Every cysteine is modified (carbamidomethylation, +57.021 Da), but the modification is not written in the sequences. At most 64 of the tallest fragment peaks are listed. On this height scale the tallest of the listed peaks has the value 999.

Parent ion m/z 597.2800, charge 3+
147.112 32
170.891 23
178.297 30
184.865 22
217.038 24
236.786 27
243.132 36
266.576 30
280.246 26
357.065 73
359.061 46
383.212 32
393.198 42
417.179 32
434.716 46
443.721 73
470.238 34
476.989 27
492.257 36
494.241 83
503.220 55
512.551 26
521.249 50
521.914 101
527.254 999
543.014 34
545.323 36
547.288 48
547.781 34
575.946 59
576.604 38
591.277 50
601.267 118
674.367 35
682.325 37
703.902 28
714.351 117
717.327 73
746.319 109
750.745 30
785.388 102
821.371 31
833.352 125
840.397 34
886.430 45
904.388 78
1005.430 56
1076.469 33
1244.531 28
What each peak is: 383.21 [y3], 746.32 [y6], 833.35 [y7], 417.18 [y7 2+], 904.39 [y8], 1005.43 [y9], 503.22 [y9 2+], 1076.47 [y10], 601.27 [b5], 714.35 [b6], 785.39 [b7], 393.20 [b7 2+], 886.43 [b8], 443.72 [b8 2+], 682.33 [y6-CH4SO], 434.72 [b8-H2O 2+], 470.24 [b9-H2O 2+], 575.95 [precursor-CH4SO 3+], 591.28 [precursor-H2O 3+]
Hits:
1. HGSK[+27.9949]YLATASTM[+15.9949]DHAR [long shot, 20%]
2. [+27.9949]-HGSKYLATASTM[+15.9949]DHAR [long shot, 15%]
3. none of these [likely, 65%]
Neutral mass: 1788.818 Da

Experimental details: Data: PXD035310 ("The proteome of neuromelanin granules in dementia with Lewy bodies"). Sample from Homo sapiens. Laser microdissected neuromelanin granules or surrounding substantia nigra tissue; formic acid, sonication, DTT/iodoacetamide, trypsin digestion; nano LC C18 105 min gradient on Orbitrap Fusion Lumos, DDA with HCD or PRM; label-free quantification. Proteins were subjected to digestion with trypsin. Instrument: Orbitrap Fusion Lumos (fragmentation by HCD).